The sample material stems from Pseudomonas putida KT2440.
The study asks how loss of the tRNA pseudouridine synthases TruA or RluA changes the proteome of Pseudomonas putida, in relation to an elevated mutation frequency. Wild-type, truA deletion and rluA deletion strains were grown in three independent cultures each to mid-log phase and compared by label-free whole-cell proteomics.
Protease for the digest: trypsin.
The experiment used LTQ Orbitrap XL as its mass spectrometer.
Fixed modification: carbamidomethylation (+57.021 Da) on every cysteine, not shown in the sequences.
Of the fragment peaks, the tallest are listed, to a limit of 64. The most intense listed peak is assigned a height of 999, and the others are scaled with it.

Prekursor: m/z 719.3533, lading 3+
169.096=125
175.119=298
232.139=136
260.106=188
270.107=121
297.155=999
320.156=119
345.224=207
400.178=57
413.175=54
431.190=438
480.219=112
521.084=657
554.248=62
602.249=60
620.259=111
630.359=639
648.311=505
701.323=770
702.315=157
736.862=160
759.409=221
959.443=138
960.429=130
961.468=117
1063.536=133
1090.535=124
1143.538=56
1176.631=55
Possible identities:
* (-17.03)-QYLPAQPGDIETTEGEVIGR (confidence 0.90)
Calculated monoisotopic mass: 2155.0433 Da | Matched intensity: 42% | Backbone bonds with an ion: 7 of 19 | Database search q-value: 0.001 | Observed mass: 2155.038 Da | Order not shown by the fragments: Q1-Q6, P7-I10, E11-T13, G15-V17
Ion assignments:
169.096=125 (?)
175.119=298 (y1)
232.139=136 (y2)
260.106=188 (?)
270.107=121 (int(PGD))
297.155=999 (int(PAQ))
320.156=119 (?)
345.224=207 (y3)
400.178=57 (?)
413.175=54 (?)
431.190=438 (?)
480.219=112 (?)
521.084=657 (?)
554.248=62 (?)
602.249=60 (?)
620.259=111 (?)
630.359=639 (y6)
648.311=505 (?)
701.323=770 (?)
702.315=157 (?)
736.862=160 (y14 2+)
759.409=221 (y7)
959.443=138 (?)
960.429=130 (?)
961.468=117 (?)
1063.536=133 (?)
1090.535=124 (y10)
1143.538=56 (?)
1176.631=55 (?)